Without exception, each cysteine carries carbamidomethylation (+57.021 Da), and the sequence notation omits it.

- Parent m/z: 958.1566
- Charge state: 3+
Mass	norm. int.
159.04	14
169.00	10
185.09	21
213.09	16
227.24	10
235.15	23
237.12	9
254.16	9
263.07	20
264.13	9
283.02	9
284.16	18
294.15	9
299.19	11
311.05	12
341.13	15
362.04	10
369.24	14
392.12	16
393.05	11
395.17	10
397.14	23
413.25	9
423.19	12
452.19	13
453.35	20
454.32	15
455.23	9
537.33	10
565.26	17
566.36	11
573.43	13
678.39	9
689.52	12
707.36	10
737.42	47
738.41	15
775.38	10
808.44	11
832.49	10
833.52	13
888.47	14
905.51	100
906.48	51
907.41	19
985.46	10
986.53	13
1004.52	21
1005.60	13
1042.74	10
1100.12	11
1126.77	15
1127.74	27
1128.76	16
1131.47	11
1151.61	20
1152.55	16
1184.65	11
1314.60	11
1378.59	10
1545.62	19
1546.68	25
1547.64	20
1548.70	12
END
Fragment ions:
- y2+ +VK[Label:13C(6)15N(2)], 254.16
- y3+ +S, 341.13
- y6+ +PWL, 737.42
- y6++, 369.24
- y7+ +A, 808.44
- y8+ +P, 905.51
- y8++, 453.35
- y9+ +V, 1004.52
- y10+ +F, 1151.61
- y11+ +Y, 1314.60
- b2+ +IV, 213.09
- b8+, 775.38
- b11+ +LQD, 1131.47
- y2-NH3+, 237.12
- y9-H2O+, 986.53
- b13-NH3+, 1378.59
- b13-H2O++, 689.52
- a2+, 185.09
- b9+ or y8-NH3+, 888.47
- W immonium, 159.04
- y6+ M+1, 738.41
- y8+ M+1, 906.48
- y9+ M+1, 1005.60
- y10+ M+1, 1152.55
Leading candidate: IVTSASTDLQDYTYYFVPAPWLSVK[Label:13C(6)15N(2)]
Certainty: 99%
Formula: C130[13C]6H198N26[15N]2O40; Error: +0.6 ppm; Intensity explained: 47%; Backbone bonds with an ion: 11 of 24; From protein: AP-2 complex subunit alpha-2 (AP2A2, O94973); Protein's organism: Homo sapiens; Neutral mass: 2871.448 Da; Residues whose order the peaks leave open: I1-V2, T3-D8, L9-D11, Y12-Y14, P20-L22, V24-K25

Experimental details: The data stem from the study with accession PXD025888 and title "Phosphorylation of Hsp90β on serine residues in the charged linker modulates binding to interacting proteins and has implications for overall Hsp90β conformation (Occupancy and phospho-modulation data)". This sample is of Homo sapiens origin. Data acquired on Orbitrap Fusion. Low-resolution MS/MS; allow 0.5 m/z on fragment masses.